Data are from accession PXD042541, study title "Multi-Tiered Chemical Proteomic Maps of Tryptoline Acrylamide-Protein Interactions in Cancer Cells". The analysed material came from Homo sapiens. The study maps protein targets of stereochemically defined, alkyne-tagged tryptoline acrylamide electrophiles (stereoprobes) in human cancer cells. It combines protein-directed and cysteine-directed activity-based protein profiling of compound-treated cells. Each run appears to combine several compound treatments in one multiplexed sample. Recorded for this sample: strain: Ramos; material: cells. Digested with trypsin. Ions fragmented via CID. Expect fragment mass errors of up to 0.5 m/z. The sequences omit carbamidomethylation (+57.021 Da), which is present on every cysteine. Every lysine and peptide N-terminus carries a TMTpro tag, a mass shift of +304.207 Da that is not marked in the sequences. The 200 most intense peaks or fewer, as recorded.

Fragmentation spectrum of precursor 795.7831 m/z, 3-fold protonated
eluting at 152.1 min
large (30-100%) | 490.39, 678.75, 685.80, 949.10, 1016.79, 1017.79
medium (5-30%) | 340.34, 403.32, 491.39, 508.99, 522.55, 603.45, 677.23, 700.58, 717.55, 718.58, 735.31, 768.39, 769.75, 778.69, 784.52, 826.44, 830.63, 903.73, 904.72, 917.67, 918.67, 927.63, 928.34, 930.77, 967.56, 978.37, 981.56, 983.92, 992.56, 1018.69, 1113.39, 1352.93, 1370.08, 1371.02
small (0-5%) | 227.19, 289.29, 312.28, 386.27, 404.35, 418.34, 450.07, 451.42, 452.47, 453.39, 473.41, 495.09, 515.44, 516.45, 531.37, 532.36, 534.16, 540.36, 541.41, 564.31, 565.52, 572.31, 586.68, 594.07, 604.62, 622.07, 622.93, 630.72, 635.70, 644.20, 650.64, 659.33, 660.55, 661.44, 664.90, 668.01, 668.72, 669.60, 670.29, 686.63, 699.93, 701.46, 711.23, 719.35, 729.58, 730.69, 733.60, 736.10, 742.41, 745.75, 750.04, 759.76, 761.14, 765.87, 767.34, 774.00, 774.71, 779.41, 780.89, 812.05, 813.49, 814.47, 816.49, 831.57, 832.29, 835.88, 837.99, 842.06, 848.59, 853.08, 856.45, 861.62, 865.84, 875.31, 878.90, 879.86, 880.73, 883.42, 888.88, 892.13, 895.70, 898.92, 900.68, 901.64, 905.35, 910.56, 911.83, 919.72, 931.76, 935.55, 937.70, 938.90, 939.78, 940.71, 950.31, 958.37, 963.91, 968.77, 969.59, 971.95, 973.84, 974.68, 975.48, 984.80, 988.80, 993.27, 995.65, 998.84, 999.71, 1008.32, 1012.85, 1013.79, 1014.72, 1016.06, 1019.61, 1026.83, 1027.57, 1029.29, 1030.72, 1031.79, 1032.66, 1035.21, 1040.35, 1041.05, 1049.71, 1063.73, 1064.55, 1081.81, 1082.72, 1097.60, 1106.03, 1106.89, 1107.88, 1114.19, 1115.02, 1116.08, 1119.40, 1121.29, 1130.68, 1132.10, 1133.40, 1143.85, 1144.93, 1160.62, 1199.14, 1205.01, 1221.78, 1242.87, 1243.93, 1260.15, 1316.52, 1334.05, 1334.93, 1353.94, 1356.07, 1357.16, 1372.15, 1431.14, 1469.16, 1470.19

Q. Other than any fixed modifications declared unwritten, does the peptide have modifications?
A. Negative.

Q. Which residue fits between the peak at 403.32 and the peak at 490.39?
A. The peaks are 87.07 apart, matching serine (S) with residue mass 87.03.

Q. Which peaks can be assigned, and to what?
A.
289.29 y2 +NR
403.32 y3 +N
490.39 y4 +S
603.45 y5 +L
717.55 y6 +N
830.63 y7 +L
917.67 y8 +S
1030.72 y9 +L
685.80 y12(2+) +PEL
928.34 y16(2+)
660.55 b3 +IIE
903.73 b5 +EN
1016.79 b6 +I
508.99 b6(2+)
1242.87 b8 +PE
1356.07 b9 +L
678.75 b9(2+)
1469.16 b10 +L
735.31 b10(2+)
778.69 b11(2+) +S
992.56 b15(2+)
999.71 b6-NH3
769.75 b11-H2O(2+)
826.44 b12-H2O(2+)
404.35 y3 M+1
491.39 y4 M+1
604.62 y5 M+1
661.44 b3 M+1
718.58 y6 M+1
831.57 y7 M+1
904.72 b5 M+1
918.67 y8 M+1
1017.79 b6 M+1
1031.79 y9 M+1
1243.93 b8 M+1
1357.16 b9 M+1
1470.19 b10 M+1

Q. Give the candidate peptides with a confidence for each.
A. IIEENIPELLSLNLSNNR - very strong

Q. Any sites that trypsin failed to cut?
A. No missed sites.

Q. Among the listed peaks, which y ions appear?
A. y2, y3, y4, y5, y6, y7, y8, y9, y12 and y16.

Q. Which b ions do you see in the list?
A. b3, b5, b6, b8, b9, b10, b11 and b15.